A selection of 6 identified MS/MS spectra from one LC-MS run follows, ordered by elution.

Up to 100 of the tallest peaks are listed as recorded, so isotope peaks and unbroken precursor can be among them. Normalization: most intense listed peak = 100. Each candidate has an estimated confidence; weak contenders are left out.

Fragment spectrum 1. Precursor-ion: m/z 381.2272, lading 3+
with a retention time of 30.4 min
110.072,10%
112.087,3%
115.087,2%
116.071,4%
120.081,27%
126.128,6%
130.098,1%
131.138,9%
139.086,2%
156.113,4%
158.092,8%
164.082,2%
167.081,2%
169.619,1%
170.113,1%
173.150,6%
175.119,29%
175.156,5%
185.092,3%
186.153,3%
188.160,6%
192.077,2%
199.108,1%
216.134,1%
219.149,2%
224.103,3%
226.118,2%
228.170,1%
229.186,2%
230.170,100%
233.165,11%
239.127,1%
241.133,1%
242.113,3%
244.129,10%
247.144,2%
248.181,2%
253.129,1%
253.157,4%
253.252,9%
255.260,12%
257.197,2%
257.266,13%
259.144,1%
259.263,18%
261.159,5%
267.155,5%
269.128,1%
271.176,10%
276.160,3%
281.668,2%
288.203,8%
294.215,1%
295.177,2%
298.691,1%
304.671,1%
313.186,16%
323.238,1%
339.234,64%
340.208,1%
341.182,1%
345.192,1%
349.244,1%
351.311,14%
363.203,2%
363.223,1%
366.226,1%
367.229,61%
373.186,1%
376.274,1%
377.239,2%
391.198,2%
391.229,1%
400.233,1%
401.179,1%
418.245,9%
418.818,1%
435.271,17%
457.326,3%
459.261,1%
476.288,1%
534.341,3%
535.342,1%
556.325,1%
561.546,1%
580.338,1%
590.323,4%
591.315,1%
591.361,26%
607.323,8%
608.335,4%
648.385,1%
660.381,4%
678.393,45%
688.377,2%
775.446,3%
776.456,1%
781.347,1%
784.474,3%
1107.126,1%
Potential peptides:
1. (tmt)-HPSGVFLR 0.99
Precursor neutral mass: 1140.660 Da
Residues whose order the peaks leave open: none
Annotation: 110.072 = imm H; 112.087 = imm R-NH3; 120.081 = imm F; 126.128 = tag reporter; 131.138 = tag reporter; 158.092 = y1-NH3; 167.081 = internal PS-H2O; 175.119 = y1; 185.092 = internal PS; 219.149 = internal VF-CO; 224.103 = internal PSG-H2O; 226.118 = internal SGV-H2O; 230.170 = cleaved tag; 233.165 = internal FL-CO; 242.113 = internal PSG; 244.129 = internal SGV; 247.144 = internal VF; 261.159 = internal FL; 267.155 = b3-H2O(2+); 271.176 = y2-NH3; 276.160 = b3(2+); 288.203 = y2; 304.671 = b4(2+); 339.234 = a1; 341.182 = internal PSGV; 367.229 = b1; 391.198 = internal SGVF; 418.245 = y3-NH3; 435.271 = y3; 534.341 = y4; 535.342 = y4 iso1; 580.338 = a4; 590.323 = b4-H2O; 591.361 = y5; 608.335 = b4; 660.381 = y6-H2O; 678.393 = y6; 775.446 = y7; 776.456 = y7 iso1

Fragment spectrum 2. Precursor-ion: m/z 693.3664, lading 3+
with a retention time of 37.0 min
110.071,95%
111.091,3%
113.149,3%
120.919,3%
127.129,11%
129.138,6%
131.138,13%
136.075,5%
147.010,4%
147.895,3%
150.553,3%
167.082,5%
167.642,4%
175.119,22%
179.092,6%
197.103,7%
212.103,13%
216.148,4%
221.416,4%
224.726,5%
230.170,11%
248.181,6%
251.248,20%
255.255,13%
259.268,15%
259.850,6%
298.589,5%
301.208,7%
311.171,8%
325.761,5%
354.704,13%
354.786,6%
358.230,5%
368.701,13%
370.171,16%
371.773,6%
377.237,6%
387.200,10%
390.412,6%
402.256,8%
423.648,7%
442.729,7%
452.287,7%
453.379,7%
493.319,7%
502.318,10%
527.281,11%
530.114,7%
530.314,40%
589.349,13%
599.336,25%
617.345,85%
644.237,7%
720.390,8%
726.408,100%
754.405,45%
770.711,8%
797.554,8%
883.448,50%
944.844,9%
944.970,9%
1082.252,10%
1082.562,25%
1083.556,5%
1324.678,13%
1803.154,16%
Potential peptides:
1. (tmt)-ATQSHELGPNVQSLPDR 0.99
Species: Pisum sativum
Precursor neutral mass: 2077.077 Da
Residues whose order the peaks leave open: P9-L14, P15-D16
Annotation: 110.071 = imm H; 127.129 = tag reporter; 129.138 = tag reporter; 131.138 = tag reporter; 175.119 = y1; 212.103 = internal PN; 230.170 = cleaved tag; 301.208 = b1; 311.171 = internal PNV; 368.701 = b5-H2O(2+); 370.171 = y3-NH3; 387.200 = y3; 402.256 = b2; 502.318 = a3; 527.281 = b8(2+); 530.314 = b3; 589.349 = a4; 599.336 = b4-H2O; 617.345 = b4; 726.408 = a5; 754.405 = b5; 883.448 = b6; 1082.562 = y10; 1083.556 = y10 iso1; 1324.678 = y12

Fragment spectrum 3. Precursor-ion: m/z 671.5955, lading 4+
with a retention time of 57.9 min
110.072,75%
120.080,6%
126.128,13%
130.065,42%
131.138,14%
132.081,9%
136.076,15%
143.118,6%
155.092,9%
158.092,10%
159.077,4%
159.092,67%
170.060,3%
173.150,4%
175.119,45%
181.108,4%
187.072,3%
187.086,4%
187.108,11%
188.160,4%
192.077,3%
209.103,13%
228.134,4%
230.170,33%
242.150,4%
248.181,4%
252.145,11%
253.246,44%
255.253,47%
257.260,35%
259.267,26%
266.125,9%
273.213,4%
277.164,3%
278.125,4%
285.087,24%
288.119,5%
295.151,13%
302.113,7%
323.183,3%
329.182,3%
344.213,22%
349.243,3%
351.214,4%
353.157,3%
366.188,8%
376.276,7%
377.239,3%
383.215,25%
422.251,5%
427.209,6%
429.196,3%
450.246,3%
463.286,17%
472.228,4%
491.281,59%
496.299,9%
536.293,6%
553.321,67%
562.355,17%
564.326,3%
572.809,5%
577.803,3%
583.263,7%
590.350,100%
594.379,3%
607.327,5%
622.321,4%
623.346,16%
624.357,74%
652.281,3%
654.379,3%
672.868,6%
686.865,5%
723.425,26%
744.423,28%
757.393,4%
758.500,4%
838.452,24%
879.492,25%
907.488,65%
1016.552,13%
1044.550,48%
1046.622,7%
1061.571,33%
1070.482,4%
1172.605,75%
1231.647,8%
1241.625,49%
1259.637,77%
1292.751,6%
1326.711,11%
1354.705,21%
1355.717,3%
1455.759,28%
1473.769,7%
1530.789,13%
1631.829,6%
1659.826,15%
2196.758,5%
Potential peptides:
1. (tmt)-NFVPGYHQSITGEWDVAGIAHR 0.99
Precursor neutral mass: 2682.353 Da
Residues whose order the peaks leave open: P4-G5, A20-H21
Annotation: 110.072 = imm H; 120.080 = imm F; 126.128 = tag reporter; 131.138 = tag reporter; 136.076 = imm Y; 158.092 = y1-NH3; 159.077 = internal TG; 159.092 = imm W; 175.119 = y1; 181.108 = internal AH-CO; 187.072 = internal GE; 209.103 = internal AH; 228.134 = internal VAG; 230.170 = cleaved tag; 242.150 = internal AGI; 266.125 = internal HQ; 277.164 = y5(2+); 288.119 = internal TGE; 295.151 = y2-NH3; 302.113 = internal WD; 329.182 = internal QSI; 344.213 = b1; 353.157 = internal HQS; 366.188 = y3-NH3; 383.215 = y3; 463.286 = a2; 491.281 = b2; 496.299 = y4; 536.293 = y5-NH3; 553.321 = y5; 562.355 = a3; 577.803 = b8-H2O(2+); 583.263 = internal PGYHQ; 590.350 = b3; 607.327 = y6-NH3; 624.357 = y6; 686.865 = b10(2+); 723.425 = y7; 744.423 = b5; 838.452 = y8; 879.492 = a6; 907.488 = b6; 1016.552 = a7; 1044.550 = b7; 1172.605 = b8; 1231.647 = a9; 1241.625 = b9-H2O; 1259.637 = b9; 1354.705 = b10-H2O; 1355.717 = b10-H2O iso1; 1455.759 = b11-H2O; 1473.769 = b11; 1530.789 = b12; 1631.829 = a13; 1659.826 = b13

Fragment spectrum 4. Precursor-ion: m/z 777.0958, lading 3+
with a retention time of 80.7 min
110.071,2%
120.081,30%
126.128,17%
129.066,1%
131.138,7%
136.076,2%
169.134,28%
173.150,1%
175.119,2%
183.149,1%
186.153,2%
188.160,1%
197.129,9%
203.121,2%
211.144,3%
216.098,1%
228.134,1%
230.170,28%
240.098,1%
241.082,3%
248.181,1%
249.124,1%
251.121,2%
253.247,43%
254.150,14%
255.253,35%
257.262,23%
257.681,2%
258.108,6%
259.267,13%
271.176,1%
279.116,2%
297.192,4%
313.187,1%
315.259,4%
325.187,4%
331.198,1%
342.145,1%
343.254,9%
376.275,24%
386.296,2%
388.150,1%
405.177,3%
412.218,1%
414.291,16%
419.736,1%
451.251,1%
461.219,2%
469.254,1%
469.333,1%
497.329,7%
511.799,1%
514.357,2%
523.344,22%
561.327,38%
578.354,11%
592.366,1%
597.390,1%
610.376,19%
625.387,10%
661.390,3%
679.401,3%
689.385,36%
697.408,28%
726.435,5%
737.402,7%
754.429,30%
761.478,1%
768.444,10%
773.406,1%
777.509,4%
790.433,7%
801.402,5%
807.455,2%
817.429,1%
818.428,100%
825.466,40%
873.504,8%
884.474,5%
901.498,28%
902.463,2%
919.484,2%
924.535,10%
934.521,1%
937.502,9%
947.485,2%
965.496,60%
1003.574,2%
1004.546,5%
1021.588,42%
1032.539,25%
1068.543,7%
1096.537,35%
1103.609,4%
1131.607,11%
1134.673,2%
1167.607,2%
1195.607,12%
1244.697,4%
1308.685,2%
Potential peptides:
1. (tmt)-LAM(ox)QEFMVLPVGASSFK(tmt) 0.99
Species: Pisum sativum
Precursor neutral mass: 2328.266 Da
Residues whose order the peaks leave open: none
Annotation: 120.081 = imm F; 126.128 = tag reporter; 129.066 = internal GA; 131.138 = tag reporter; 169.134 = internal PV-CO; 183.149 = internal LP-CO; 197.129 = internal PV; 211.144 = internal LP; 216.098 = internal GAS; 228.134 = internal VGA; 230.170 = cleaved tag; 240.098 = internal QE-H2O; 251.121 = internal FM-CO; 254.150 = internal PVG; 258.108 = internal QE; 279.116 = internal FM; 315.259 = a1; 325.187 = internal PVGA; 343.254 = b1; 376.275 = y1; 386.296 = a2; 405.177 = internal QEF; 412.218 = internal PVGAS; 414.291 = b2; 497.329 = b3-CH4SO; 523.344 = y2; 561.327 = b3; 592.366 = y3-H2O; 610.376 = y3; 625.387 = b4-CH4SO; 661.390 = a4; 679.401 = y4-H2O; 689.385 = b4; 697.408 = y4; 754.429 = b5-CH4SO; 768.444 = y5; 790.433 = a5; 801.402 = b5-NH3; 807.455 = y6-H2O; 818.428 = b5; 825.466 = y6; 901.498 = b6-CH4SO; 924.535 = y7; 937.502 = a6; 947.485 = b6-H2O; 965.496 = b6; 1003.574 = y8-H2O; 1021.588 = y8; 1032.539 = b7-CH4SO; 1068.543 = a7; 1096.537 = b7; 1131.607 = b8-CH4SO; 1134.673 = y9; 1167.607 = a8; 1195.607 = b8; 1244.697 = b9-CH4SO; 1308.685 = b9

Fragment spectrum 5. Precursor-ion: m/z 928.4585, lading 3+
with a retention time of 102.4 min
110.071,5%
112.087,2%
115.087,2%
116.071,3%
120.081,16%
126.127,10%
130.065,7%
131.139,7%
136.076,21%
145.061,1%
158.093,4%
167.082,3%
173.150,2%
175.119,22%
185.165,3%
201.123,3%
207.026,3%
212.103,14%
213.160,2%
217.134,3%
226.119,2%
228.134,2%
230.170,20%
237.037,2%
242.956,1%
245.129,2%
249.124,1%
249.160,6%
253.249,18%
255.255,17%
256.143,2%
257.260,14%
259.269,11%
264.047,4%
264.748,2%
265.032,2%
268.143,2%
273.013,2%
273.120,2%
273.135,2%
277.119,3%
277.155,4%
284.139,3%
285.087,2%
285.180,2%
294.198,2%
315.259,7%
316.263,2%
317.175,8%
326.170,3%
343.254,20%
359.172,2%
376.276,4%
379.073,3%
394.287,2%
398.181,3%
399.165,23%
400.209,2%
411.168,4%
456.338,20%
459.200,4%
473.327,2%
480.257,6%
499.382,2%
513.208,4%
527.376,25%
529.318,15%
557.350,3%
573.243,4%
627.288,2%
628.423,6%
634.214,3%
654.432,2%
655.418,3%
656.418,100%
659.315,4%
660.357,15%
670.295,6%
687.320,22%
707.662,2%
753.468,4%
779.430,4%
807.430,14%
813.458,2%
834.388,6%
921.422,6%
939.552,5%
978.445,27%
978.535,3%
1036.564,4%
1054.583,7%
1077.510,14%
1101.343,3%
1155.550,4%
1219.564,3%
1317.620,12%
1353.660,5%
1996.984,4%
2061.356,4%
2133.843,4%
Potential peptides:
1. [+229.1629]-IIAEPWDC[+45.9877]GGLYLVGSFPNWDR 0.90
Precursor neutral mass: 2782.354 Da
Annotation: 112.087 = imm R-NH3; 120.081 = imm F; 126.127 = tag reporter; 131.139 = tag reporter; 136.076 = imm Y; 145.061 = internal GS; 158.093 = y1-NH3; 175.119 = y1; 185.165 = internal LV-CO; 207.026 = internal C[+45.9877]G; 212.103 = internal PN; 213.160 = internal LV; 217.134 = internal FP-CO; 228.134 = internal GGL; 230.170 = cleaved tag; 237.037 = internal DC[+45.9877]-CO; 245.129 = internal FP; 249.160 = internal LY-CO; 256.143 = internal PW-CO; 264.047 = internal C[+45.9877]GG; 265.032 = internal DC[+45.9877]; 273.120 = y2-NH3; 277.155 = internal LY; 284.139 = internal PW; 315.259 = a1; 316.263 = a1 iso1; 343.254 = b1; 359.172 = internal FPN; 379.073 = internal DC[+45.9877]GG; 398.181 = internal PNW; 399.165 = internal PWD; 456.338 = b2; 459.200 = y3-NH3; 499.382 = a3; 513.208 = internal PNWD; 527.376 = b3; 573.243 = y4-NH3; 628.423 = a4; 656.418 = b4; 670.295 = y5-NH3; 687.320 = y5; 753.468 = b5; 834.388 = y6; 921.422 = y7; 939.552 = b6; 978.445 = y8; 1036.564 = b7-H2O; 1054.583 = b7; 1077.510 = y9; 1317.620 = b10; 1353.660 = y11

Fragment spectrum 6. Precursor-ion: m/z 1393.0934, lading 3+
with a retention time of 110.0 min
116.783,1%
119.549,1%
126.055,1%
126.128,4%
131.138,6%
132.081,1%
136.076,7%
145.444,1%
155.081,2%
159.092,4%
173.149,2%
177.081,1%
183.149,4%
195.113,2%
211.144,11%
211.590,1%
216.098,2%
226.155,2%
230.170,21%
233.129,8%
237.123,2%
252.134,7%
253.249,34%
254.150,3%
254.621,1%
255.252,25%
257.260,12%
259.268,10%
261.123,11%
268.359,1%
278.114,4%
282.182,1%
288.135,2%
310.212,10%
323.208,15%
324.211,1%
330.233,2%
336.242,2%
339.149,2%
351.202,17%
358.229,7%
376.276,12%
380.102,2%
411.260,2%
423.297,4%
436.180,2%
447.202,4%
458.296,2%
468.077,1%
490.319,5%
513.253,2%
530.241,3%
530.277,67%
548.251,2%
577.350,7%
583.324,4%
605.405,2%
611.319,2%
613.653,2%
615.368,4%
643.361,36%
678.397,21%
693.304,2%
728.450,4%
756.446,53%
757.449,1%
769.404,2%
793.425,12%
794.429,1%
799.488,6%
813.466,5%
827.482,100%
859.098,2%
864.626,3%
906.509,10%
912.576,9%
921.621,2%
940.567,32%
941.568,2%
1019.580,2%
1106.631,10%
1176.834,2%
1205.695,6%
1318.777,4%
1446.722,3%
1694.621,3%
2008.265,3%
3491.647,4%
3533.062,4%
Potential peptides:
1. (tmt)-QGDLIAIPPGVPYWTYNYGNTPLVIVSLLDTSNK(tmt) 0.90
Species: Pisum sativum
Precursor neutral mass: 4176.258 Da
Residues whose order the peaks leave open: G2-D3, P8-V24, S27-L28
Annotation: 126.128 = tag reporter; 131.138 = tag reporter; 136.076 = imm Y; 155.081 = internal PG; 159.092 = imm W; 183.149 = internal IP-CO; 195.113 = internal PP; 211.144 = internal IP; 216.098 = internal NT; 230.170 = cleaved tag; 233.129 = internal PY-CO; 252.134 = internal PPG; 254.150 = internal PGV; 261.123 = internal PY; 278.114 = internal YN; 282.182 = internal AIP; 288.135 = internal WT; 310.212 = internal PLV; 330.233 = a1; 351.202 = internal PPGV; 358.229 = b1; 376.276 = y1; 411.260 = internal TPLV; 423.297 = internal PLVI; 436.180 = internal YGNT; 447.202 = internal PYW; 490.319 = y2; 513.253 = b3-NH3; 530.277 = b3; 548.251 = internal PYWT; 577.350 = y3; 611.319 = internal PPGVPY; 615.368 = a4; 643.361 = b4; 678.397 = y4; 728.450 = a5; 756.446 = b5; 757.449 = b5 iso1; 793.425 = y5; 794.429 = y5 iso1; 799.488 = a6; 827.482 = b6; 906.509 = y6; 912.576 = a7; 940.567 = b7; 941.568 = b7 iso1; 1106.631 = y8; 1205.695 = y9; 1318.777 = y10

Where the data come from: The origin of the sample is Lathyrus oleraceus subsp. oleraceus. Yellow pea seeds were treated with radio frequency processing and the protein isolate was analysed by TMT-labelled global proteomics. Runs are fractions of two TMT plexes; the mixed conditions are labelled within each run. Sample details: material: seed protein isolate. Digested with trypsin. The mass spectrometer used for acquisition was Q Exactive.